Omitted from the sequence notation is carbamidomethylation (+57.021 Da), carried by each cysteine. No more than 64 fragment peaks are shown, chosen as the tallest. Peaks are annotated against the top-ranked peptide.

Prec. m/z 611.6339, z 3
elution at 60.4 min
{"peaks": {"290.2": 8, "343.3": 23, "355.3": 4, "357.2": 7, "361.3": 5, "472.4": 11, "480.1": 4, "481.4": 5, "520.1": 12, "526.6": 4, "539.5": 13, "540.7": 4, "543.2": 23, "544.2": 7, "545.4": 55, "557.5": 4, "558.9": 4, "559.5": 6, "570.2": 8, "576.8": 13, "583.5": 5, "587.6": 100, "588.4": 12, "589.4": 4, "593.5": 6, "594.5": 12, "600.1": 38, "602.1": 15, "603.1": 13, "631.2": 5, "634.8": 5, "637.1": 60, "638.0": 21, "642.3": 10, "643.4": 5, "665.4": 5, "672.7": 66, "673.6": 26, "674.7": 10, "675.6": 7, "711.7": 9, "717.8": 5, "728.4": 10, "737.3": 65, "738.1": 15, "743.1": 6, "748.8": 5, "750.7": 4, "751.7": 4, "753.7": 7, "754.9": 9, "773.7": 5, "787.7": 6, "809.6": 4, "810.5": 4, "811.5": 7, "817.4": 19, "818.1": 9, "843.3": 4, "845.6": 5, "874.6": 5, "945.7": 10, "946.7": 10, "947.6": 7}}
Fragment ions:
558.9,y10^2
587.6,y11^2 +G
637.1,y12^2 +V
672.7,y13^2 +A
737.3,y14^2 +E
817.4,y15^2 +C
545.4,y15^3
361.3,b3 +EAC
543.2,b5-H2O
642.3,b6-H2O
544.2,b5-H2O 13C
643.4,b6-H2O 13C
Match: EACEAVGATLETLHFGK
Match probability: 0.90
Mods: only the fixed ones
Chemical formula: C79H125N21O27S
Backbone bonds with an ion: 6 of 16
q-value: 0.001
Species: Mus musculus
Measured neutral mass: 1831.880 Da
Residues the ladder does not order: E1-A2, A8-K17

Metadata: The sample was sourced from Mus musculus. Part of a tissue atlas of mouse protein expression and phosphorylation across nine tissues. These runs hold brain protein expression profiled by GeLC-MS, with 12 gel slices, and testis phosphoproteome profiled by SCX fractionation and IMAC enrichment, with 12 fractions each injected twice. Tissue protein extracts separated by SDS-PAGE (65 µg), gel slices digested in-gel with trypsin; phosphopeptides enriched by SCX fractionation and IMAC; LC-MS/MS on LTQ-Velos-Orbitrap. Experimental condition: run type: fraction series; material: brain; extract: whole proteome, in-gel tryptic digest; fraction: 3. The digestion used trypsin. The fragments were produced by CID. Fragment masses are of low resolution, good to about 0.5 m/z.